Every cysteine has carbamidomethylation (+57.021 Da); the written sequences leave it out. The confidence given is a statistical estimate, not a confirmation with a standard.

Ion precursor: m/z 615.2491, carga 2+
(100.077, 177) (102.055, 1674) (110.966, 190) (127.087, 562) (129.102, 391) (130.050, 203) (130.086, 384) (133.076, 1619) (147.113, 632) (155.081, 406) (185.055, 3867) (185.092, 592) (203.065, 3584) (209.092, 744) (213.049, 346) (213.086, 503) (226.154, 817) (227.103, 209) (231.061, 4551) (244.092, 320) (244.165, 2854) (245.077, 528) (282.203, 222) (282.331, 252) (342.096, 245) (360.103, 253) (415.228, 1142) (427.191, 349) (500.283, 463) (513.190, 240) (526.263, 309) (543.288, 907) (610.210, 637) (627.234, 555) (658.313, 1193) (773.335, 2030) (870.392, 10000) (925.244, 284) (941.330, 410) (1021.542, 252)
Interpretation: DDEPDDQGNPK
How sure: 0.99
Modifications: none
Chemical formula: C48H72N14O24
Monoisotopic mass: 1228.4844 Da
Mass error: -0.6 ppm
Intensity explained: 79%
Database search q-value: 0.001
Protein: quinol--cytochrome-c reductase (DASC09_011770, A0AAV5QGE0)
Residues: 130-140
Neutral mass: 1228.484 Da
Cleavage: one end was not made by the enzyme
Annotation: 147.11 is y1 +K, 244.17 is y2 +P, 415.23 is y4 +GN, 543.29 is y5 +Q, 658.31 is y6 +D, 773.34 is y7 +D, 870.39 is y8 +P, 231.06 is b2 +DD, 360.10 is b3 +E, 129.10 is y1-H2O, 130.09 is y1-NH3, 226.15 is y2-H2O, 526.26 is y5-NH3, 427.19 is y8-NH3²⁺, 213.05 is b2-H2O, 342.10 is b3-H2O, 203.07 is a2, 185.09 is internal-PD-CO, 209.09 is internal-EP-H2O, 213.09 is internal-PD, 227.10 is internal-EP, 244.09 is internal-DQ, 245.08 is internal-DE, 513.19 is internal-PDDQG, 627.23 is internal-PDDQGN, 102.06 is immonium E

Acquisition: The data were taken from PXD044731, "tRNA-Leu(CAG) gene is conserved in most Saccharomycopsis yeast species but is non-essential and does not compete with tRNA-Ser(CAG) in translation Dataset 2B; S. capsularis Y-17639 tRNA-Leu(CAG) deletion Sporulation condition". Sample: Saccharomycopsis capsularis. The protease here was trypsin. Mass spectrometer used: Q Exactive. These are deconvoluted peaks, so an ion of higher charge, the precursor included, can appear at its 1+ m/z.